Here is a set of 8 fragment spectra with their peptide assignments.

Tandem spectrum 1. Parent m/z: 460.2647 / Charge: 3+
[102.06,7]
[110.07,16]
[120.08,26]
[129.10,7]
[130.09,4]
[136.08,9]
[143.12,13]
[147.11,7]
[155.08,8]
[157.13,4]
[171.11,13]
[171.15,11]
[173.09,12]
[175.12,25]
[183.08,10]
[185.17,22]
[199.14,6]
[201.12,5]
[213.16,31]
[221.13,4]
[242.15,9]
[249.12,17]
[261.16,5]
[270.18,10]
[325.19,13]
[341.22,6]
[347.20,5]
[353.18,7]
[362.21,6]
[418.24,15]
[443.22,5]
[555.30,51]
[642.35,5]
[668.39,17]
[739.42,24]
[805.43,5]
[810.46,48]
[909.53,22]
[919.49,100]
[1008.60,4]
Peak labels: 175.12 = y1; 347.20 = y3; 418.24 = y4; 555.30 = y5; 668.39 = y6; 739.42 = y7; 810.46 = y8; 909.53 = y9; 1008.60 = y10; 183.08 = b2-H2O; 353.18 = b4-H2O; 102.06 = a1; 173.09 = a2; 143.12 = internal GL-CO; 171.11 = internal GL; 171.15 = internal VV-CO; 185.17 = internal LV-CO; 199.14 = internal VV; 213.16 = internal LV; 242.15 = internal AGL; 270.18 = internal GLV; 341.22 = internal AGLV; 110.07 = imm. H
Sequence: EAGLVVAAIHAATR 99%
Theoretical neutral mass: 1377.7728 Da; Error: -0.4 ppm; Bond coverage: 9 of 13

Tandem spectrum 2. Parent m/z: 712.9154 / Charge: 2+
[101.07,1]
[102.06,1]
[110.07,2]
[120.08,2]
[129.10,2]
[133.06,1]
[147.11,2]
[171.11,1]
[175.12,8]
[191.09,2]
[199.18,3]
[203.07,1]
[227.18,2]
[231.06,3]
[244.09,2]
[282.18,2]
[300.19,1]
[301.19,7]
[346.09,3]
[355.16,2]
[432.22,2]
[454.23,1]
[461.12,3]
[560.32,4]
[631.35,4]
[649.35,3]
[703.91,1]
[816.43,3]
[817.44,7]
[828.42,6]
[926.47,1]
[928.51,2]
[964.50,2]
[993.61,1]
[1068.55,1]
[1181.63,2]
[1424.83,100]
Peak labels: 175.12 = y1; 432.22 = y4; 828.42 = y8; 227.18 = b2; 993.61 = b9; 1068.55 = y10-NH3; 1181.63 = y11-NH3; 199.18 = a2; 703.91 = precursor-H2O 2+; 1424.83 = precursor; 102.06 = imm. E
Sequence: IILTRPAVEAGER 90%
Theoretical neutral mass: 1423.8147 Da; Error: +1.1 ppm; Bond coverage: 4 of 12

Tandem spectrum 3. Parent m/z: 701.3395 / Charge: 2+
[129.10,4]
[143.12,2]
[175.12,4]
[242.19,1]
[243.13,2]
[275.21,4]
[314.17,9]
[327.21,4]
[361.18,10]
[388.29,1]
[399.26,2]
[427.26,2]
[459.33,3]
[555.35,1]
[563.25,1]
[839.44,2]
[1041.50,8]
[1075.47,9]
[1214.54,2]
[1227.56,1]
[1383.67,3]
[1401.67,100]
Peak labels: 175.12 = y1; 361.18 = y3; 563.25 = y5; 1075.47 = y11; 327.21 = b3; 839.44 = b9; 1041.50 = b11; 1227.56 = b13; 1214.54 = y12-NH3; 143.12 = a2; 1401.67 = precursor
Sequence: AVRPSGAAESDGER 90%
Theoretical neutral mass: 1400.6644 Da; Error: +0.0 ppm; Bond coverage: 4 of 13

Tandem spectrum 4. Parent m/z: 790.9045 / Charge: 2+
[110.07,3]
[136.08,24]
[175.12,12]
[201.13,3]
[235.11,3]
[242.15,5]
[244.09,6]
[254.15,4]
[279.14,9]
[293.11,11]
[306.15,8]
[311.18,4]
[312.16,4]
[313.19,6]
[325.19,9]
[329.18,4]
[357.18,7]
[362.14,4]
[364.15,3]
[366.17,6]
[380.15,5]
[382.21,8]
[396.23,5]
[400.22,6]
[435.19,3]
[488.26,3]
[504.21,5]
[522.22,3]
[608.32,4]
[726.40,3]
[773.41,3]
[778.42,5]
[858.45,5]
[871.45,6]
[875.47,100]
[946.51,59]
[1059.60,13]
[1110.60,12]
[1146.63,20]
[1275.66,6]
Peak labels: 608.32 = y5; 778.42 = y7; 875.47 = y8; 946.51 = y9; 1059.60 = y10; 1146.63 = y11; 1275.66 = y12; 306.15 = b3; 435.19 = b4; 522.22 = b5; 858.45 = y8-NH3; 504.21 = b5-H2O; 242.15 = internal GLA; 293.11 = internal YE; 313.19 = internal GLAA; 362.14 = internal YES-H2O; 364.15 = internal AYE; 380.15 = internal YES
Sequence: AAYESIAPGLAAYQR 99%
Theoretical neutral mass: 1579.7995 Da; Error: -3.2 ppm; Bond coverage: 7 of 14

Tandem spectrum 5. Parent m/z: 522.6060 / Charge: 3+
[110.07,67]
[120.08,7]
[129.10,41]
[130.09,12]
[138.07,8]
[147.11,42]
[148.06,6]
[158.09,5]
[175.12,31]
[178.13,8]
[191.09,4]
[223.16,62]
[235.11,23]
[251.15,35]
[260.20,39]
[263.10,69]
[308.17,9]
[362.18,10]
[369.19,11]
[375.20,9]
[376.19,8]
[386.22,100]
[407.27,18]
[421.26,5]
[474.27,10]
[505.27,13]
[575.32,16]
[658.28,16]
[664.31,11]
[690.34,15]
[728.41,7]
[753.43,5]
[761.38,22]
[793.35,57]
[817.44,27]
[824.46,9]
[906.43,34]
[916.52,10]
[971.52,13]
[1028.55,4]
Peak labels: 175.12 = y1; 728.41 = y7; 1028.55 = y10; 690.34 = y13 2+; 158.09 = y1-NH3; 110.07 = imm. H
Sequence: VSDVHTQAPALQGSR 90%
Theoretical neutral mass: 1564.7958 Da; Error: +0.3 ppm; Bond coverage: 4 of 14

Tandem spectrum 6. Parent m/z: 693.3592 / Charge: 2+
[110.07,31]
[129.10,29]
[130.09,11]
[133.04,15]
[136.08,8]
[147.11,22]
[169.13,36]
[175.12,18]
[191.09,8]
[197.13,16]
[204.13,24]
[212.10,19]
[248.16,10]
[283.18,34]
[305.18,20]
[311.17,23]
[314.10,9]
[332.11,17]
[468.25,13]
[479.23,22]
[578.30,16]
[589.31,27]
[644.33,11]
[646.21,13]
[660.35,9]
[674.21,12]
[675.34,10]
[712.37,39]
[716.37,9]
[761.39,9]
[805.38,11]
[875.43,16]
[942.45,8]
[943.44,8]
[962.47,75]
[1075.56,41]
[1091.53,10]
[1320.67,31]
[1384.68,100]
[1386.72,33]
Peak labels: 175.12 = y1; 589.31 = y5; 660.35 = y6; 761.39 = y7; 875.43 = y8; 962.47 = y9; 1075.56 = y10; 212.10 = b3; 311.17 = b4; 283.18 = a4; 136.08 = imm. Y
Sequence: GGPVISNTAPGPYR 99%
Theoretical neutral mass: 1384.7099 Da; Error: -4.4 ppm; Bond coverage: 8 of 13

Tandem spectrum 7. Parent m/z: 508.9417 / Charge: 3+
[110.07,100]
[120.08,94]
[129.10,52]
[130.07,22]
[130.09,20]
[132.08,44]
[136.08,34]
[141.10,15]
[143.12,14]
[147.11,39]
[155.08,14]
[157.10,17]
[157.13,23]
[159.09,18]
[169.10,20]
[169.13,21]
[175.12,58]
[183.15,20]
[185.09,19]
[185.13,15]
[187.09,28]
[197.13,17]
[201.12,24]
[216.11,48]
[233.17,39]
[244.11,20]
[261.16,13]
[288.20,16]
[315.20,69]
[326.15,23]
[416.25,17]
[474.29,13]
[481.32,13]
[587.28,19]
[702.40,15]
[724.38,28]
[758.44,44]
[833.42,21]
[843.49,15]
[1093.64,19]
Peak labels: 147.11 = y1; 315.20 = y3; 416.25 = y4; 843.49 = y8; 1093.64 = y10; 244.11 = b2; 129.10 = y1-H2O; 130.09 = y1-NH3; 201.12 = y2-NH3; 216.11 = a2; 326.15 = internal STH; 110.07 = imm. H; 159.09 = imm. W
Sequence: GWSTHINSLLTPAK 90%
Theoretical neutral mass: 1523.8096 Da; Error: -4.2 ppm; Bond coverage: 6 of 13

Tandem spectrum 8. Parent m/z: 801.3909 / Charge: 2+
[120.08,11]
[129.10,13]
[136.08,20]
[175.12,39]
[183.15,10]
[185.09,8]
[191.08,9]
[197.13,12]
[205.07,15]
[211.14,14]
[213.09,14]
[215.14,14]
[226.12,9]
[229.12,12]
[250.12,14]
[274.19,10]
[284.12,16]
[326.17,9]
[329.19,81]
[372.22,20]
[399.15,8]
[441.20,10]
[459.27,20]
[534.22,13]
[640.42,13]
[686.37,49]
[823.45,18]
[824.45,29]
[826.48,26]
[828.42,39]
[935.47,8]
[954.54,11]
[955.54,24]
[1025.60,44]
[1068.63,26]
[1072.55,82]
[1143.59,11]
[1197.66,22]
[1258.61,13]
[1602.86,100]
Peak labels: 175.12 = y1; 329.19 = y3; 828.42 = y8; 1072.55 = y10; 1143.59 = y11; 1258.61 = y12; 213.09 = b2-H2O; 326.17 = b3-H2O; 441.20 = b4-H2O; 284.12 = internal DAP; 120.08 = imm. F
Sequence: ETIDAPFPSVTDPGR 90%
Theoretical neutral mass: 1600.7733 Da; Error: -3.8 ppm; Bond coverage: 6 of 14

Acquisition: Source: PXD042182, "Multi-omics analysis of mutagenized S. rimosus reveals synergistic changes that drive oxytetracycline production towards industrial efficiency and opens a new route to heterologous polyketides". Sample origin: Streptomyces rimosus subsp. rimosus. The proteins were cleaved with trypsin. MS used: Q Exactive HF. Note that fragments of known charge are reported as if singly charged.